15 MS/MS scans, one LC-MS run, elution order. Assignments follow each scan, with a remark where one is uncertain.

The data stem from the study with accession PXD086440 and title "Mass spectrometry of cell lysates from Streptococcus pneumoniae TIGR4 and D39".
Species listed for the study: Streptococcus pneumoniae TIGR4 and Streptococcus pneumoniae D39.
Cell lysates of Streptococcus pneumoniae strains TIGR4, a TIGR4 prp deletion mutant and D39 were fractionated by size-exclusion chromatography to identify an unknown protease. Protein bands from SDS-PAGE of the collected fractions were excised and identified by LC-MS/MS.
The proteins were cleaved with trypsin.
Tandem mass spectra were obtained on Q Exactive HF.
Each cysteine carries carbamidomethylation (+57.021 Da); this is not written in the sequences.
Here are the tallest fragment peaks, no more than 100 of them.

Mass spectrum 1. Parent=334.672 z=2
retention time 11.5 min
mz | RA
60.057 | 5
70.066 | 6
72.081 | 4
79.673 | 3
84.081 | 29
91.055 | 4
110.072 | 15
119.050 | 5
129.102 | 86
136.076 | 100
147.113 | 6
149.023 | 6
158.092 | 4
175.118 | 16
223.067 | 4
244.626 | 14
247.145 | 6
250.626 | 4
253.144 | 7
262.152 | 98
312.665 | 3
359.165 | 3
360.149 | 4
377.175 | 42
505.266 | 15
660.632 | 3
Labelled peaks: none
Top candidate: unidentified
Neutral mass: 667.329 Da

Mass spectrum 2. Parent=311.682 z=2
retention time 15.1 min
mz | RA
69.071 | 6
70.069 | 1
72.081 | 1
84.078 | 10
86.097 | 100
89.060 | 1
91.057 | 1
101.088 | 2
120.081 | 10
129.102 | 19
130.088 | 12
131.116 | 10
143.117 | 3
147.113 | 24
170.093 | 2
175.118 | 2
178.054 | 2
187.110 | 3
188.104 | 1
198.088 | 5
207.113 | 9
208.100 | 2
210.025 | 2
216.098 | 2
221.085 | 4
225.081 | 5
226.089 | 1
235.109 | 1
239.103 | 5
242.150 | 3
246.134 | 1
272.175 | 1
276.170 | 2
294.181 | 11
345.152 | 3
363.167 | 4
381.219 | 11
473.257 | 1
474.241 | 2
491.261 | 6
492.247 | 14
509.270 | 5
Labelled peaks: none
Top candidate: no confident match
Neutral mass: 621.349 Da

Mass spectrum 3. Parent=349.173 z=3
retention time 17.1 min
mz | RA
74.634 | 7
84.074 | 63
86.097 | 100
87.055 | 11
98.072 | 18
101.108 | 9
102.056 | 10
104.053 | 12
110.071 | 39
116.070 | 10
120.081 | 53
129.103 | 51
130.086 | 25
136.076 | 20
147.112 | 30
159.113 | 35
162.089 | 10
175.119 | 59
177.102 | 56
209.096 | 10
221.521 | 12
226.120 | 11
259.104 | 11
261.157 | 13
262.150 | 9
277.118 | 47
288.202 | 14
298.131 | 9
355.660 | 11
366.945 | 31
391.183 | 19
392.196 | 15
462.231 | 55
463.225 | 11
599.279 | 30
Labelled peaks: none
Top candidate: not identified
Neutral mass: 1044.497 Da

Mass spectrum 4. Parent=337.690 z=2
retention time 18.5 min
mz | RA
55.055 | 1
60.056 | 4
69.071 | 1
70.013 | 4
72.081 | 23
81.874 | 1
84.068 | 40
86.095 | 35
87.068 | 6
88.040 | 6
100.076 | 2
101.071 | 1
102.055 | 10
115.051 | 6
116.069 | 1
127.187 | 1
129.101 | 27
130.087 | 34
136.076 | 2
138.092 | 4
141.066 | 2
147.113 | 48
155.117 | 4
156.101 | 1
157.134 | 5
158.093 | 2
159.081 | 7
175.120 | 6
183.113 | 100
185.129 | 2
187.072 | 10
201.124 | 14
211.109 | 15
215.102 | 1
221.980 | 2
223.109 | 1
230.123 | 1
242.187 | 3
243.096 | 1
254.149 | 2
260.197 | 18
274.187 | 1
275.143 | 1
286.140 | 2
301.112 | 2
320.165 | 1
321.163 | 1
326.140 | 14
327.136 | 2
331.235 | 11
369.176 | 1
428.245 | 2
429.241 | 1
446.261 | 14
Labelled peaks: none
Top candidate: no peptide assigned
Neutral mass: 673.365 Da

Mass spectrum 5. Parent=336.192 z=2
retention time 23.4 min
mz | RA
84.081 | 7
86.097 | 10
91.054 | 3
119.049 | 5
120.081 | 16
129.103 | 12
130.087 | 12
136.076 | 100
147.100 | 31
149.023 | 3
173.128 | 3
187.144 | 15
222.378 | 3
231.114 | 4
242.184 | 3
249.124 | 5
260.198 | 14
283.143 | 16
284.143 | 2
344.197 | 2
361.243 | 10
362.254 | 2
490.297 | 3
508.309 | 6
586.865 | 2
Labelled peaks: none
Top candidate: no peptide assigned
Neutral mass: 670.369 Da

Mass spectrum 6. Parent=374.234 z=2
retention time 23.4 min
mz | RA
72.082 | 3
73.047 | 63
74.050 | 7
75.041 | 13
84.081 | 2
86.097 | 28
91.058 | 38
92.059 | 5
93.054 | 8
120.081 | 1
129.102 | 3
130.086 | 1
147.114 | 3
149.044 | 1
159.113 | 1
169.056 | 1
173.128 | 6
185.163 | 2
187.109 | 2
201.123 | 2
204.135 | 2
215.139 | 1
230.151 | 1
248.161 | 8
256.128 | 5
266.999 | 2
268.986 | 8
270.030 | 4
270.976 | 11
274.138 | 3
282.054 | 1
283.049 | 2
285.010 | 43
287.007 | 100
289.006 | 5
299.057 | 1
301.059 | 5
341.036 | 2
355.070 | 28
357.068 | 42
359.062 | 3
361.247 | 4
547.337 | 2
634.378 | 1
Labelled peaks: y1 147.114 | y2 248.161 | y3 361.247 | y5 547.337 | y6 634.378 | b2 201.123 | y1-H2O 129.102 | y1-NH3 130.086 | y2-H2O 230.151 | a2 173.128 | imm. V 72.082 | imm. K-NH3 84.081 | imm. L/I 86.097
Top candidate: LSSVITK - 80%
Neutral mass: 746.453 Da

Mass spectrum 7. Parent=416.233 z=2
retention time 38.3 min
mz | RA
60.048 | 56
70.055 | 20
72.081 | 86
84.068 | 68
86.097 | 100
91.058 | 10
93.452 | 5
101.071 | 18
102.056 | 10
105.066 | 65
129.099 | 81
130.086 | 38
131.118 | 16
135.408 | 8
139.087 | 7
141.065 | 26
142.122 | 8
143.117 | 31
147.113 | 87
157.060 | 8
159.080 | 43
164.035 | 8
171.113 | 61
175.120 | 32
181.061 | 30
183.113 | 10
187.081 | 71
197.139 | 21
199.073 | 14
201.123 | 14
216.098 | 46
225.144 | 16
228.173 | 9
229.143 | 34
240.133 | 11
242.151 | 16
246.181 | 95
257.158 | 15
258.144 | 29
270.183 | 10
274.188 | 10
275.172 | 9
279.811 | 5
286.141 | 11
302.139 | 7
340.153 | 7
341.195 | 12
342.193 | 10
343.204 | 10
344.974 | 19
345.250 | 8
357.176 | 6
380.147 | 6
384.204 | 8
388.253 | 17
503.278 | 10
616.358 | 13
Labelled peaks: y1 147.113 | y2 275.172 | y3 388.253 | y4 503.278 | y5 616.358 | b2 216.098 | y1-NH3 130.086 | y2-H2O 257.158 | y2-NH3 258.144 | b2-NH3 199.073 | internal QID 357.176 | imm. L/I 86.097 | imm. Q 101.071
Top candidate: SQIDIQK - 85%
Modified residues: none
Bonds covered: 5 of 6
Neutral mass: 830.451 Da
Residues whose order the peaks leave open: S1-Q2

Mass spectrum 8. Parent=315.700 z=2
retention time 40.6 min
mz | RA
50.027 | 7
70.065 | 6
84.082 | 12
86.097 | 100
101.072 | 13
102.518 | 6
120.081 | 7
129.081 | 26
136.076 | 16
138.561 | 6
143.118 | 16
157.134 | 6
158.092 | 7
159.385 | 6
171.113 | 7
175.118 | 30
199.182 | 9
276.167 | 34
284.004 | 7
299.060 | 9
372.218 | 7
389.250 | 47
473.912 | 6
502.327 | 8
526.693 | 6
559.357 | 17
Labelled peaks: none
Top candidate: unidentified
Neutral mass: 629.385 Da

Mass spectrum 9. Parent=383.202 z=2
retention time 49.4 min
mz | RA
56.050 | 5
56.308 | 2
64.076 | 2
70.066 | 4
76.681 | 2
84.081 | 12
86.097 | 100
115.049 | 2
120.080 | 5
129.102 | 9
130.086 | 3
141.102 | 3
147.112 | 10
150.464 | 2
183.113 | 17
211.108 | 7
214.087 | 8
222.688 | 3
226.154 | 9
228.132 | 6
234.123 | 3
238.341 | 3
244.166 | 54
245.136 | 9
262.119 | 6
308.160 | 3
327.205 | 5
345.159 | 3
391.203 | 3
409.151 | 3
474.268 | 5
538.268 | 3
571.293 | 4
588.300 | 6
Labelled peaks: y1 147.112 | y2 244.166 | y3 391.203 | y1-H2O 129.102 | y1-NH3 130.086 | y2-H2O 226.154 | y3-CH4SO 327.205 | imm. P 70.066 | imm. K-NH3 84.081 | imm. F 120.080
Top candidate: AVFGM(ox)PK - 50%
Neutral mass: 764.389 Da

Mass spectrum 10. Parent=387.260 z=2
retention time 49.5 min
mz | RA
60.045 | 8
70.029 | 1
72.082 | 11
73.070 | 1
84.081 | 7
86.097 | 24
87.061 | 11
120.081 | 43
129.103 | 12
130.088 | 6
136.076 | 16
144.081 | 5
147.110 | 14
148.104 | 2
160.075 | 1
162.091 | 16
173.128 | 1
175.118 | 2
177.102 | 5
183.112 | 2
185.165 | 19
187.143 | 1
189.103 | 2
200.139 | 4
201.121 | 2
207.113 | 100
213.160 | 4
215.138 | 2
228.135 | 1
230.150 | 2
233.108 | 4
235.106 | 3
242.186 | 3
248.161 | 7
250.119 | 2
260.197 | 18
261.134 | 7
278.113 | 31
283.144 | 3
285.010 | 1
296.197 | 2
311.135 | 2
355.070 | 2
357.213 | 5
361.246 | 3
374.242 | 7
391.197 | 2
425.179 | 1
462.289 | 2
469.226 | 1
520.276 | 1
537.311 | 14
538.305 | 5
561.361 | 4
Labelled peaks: y1 147.110 | y2 248.161 | y3 361.246 | y4 462.289 | y5 561.361 | b2 213.160 | y1-H2O 129.103 | y1-NH3 130.088 | y2-H2O 230.150 | a2 185.165 | imm. V 72.082 | imm. K-NH3 84.081 | imm. L/I 86.097
Top candidate: LVVTLTK - 85%
Modified residues: none
Bonds covered: 5 of 6
Neutral mass: 772.505 Da
Residues whose order the peaks leave open: L1-V2

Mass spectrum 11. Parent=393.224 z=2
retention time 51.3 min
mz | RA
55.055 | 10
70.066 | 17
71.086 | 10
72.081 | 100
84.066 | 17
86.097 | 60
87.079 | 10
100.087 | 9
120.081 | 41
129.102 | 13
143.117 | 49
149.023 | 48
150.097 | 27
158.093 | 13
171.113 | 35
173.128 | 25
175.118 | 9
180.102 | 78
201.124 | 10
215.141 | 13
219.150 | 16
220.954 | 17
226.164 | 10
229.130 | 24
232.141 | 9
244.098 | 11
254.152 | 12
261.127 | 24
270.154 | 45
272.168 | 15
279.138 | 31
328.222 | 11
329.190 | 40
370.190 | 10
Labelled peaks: none
Top candidate: no reliable match
Neutral mass: 784.433 Da

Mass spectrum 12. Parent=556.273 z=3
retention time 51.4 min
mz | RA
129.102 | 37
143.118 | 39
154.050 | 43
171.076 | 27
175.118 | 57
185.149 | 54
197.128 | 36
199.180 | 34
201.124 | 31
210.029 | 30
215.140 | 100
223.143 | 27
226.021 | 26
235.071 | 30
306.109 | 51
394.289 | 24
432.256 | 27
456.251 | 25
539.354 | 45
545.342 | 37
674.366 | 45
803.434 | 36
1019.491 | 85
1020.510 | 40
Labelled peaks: none
Top candidate: unidentified
Neutral mass: 1665.797 Da

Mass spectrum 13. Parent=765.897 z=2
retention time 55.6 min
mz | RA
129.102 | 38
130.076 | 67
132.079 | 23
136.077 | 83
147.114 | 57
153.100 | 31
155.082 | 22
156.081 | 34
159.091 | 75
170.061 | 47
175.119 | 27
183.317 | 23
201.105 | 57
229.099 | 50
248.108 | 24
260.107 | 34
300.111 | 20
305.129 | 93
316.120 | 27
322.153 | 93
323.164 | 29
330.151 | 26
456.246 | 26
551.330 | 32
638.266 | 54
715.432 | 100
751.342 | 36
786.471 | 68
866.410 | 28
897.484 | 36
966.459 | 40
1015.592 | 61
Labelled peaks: none
Top candidate: none found
Neutral mass: 1529.779 Da

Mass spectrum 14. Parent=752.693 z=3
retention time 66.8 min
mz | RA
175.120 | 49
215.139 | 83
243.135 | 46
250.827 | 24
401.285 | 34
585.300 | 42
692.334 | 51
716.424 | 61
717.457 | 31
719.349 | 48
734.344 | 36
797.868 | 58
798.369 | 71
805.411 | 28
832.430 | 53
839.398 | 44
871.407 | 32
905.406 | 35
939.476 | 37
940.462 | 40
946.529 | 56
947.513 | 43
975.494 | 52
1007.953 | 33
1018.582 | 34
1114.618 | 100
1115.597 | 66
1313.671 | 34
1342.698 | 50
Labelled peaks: none
Top candidate: no confident match
Neutral mass: 2255.057 Da

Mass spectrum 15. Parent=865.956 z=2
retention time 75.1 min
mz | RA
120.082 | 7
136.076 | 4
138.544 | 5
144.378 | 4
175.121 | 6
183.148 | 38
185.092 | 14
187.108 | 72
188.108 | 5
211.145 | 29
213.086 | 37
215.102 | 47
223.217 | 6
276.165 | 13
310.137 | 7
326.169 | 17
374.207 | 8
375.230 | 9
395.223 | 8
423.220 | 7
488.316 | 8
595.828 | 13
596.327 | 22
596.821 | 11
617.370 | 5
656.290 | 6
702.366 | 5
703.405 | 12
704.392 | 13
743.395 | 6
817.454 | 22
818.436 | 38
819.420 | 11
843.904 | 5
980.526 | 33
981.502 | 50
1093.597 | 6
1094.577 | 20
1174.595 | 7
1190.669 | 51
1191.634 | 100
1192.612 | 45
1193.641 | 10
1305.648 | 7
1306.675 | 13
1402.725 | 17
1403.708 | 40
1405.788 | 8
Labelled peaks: none
Top candidate: not identified
Neutral mass: 1729.897 Da